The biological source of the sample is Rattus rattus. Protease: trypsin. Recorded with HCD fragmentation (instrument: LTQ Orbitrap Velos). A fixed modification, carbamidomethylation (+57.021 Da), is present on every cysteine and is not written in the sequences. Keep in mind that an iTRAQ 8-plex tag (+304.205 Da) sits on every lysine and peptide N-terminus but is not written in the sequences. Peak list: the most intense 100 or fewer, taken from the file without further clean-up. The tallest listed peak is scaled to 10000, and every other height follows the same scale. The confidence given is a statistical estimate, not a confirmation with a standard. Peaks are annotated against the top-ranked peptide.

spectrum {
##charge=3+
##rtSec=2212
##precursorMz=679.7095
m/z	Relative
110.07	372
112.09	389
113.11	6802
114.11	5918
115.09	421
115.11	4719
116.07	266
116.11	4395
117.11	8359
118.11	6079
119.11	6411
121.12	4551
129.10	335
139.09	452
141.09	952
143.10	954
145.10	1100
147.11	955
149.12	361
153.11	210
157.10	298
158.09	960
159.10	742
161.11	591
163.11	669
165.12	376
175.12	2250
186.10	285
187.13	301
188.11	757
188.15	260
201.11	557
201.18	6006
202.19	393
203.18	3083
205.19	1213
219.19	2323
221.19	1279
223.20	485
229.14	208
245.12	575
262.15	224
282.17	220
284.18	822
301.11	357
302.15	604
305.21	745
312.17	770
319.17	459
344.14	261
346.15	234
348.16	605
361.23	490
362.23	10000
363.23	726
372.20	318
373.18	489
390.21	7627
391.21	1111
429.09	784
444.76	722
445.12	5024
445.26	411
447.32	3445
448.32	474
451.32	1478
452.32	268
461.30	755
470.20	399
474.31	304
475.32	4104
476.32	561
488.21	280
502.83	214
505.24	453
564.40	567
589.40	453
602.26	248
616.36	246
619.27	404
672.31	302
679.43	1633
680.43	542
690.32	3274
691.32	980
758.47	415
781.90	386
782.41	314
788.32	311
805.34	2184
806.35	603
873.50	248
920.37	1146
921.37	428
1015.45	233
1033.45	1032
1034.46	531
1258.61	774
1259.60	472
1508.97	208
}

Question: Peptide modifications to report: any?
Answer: No, there is none to report.

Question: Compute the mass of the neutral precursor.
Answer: Result 2036.107 Da; calc: (m/z − 1.00728) × 3.

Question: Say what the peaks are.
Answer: b1 = 362.23, reporter = 117.11, y4 = 390.21, reporter = 113.11, reporter = 119.11, reporter = 118.11, reporter = 114.11, reporter = 115.11, reporter = 121.12, reporter = 116.11, b2 = 475.32, a2 = 447.32, y7 = 690.32, y1 = 175.12, y8 = 805.34, y9 = 920.37, y4 isotope = 391.21, y10 = 1033.45, y7 isotope = 691.32, y1-NH3 = 158.09, intact tag = 305.21, b1 isotope = 363.23, y3-NH3 = 302.15, y8 isotope = 806.35, y2-NH3 = 245.12, b2 isotope = 476.32, y10 isotope = 1034.46, y4-NH3 = 373.18, a2 isotope = 448.32, y3 = 319.17, y5 = 505.24, y9 isotope = 921.37, internal PKLD = 758.47, y6 = 619.27, imm R-NH3 = 112.09, y12^2+ = 781.90, internal DAN = 301.11, y4-H2O = 372.20, y12^2+ isotope = 782.41, y8-NH3 = 788.32, y7-H2O = 672.31, y5-NH3 = 488.21, internal LDD = 344.14, y6-NH3 = 602.26, internal PKLDD = 873.50, y10-H2O = 1015.45, y2 = 262.15, b4^2+ = 502.83

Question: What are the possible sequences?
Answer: GIPKLDDANDAGSR
Assignment confidence: 0.99
Lower-ranked matches: none found

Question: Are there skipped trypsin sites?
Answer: The number of missed sites is 1: after K4.

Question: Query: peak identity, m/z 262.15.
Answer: It is y2 at m/z 262.15: the last 2 residues (SR), charge 1+.